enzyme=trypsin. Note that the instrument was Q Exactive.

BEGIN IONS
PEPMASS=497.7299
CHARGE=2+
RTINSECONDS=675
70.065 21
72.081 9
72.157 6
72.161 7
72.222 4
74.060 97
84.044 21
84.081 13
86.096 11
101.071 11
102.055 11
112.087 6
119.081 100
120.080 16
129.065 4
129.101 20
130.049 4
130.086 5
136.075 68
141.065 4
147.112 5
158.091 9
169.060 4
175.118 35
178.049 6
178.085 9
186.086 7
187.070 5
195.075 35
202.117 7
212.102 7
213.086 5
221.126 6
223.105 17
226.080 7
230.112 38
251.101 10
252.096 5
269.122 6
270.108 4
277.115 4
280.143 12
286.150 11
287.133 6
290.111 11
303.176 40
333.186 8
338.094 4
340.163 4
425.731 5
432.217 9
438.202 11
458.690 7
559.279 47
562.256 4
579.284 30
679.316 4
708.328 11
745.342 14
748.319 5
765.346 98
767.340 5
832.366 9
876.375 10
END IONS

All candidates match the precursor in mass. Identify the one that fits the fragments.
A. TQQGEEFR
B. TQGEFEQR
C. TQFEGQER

Best fit: B

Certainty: very high
Peak labels: 765.346 [y6], 74.060 [a1], 303.176 [y2], 230.112 [b2], 175.118 [y1], 579.284 [y4], 84.044 [immonium E-18], 120.080 [immonium F], 101.071 [immonium Q], 708.328 [y5], 286.150 [y2-17], 102.055 [immonium E], 438.202 [y7-18^2], 876.375 [y7-17], 432.217 [y3], 158.091 [y1-17], 212.102 [b2-18], 186.086 [int. QG], 202.117 [a2], 287.133 [b3], 112.087 [immonium R-17], 269.122 [b3-18], 213.086 [b2-17], 748.319 [y6-17], 187.070 [int. GE], 270.108 [b3-17], 562.256 [y4-17], 169.060 [int. GE-18], 277.115 [int. EF]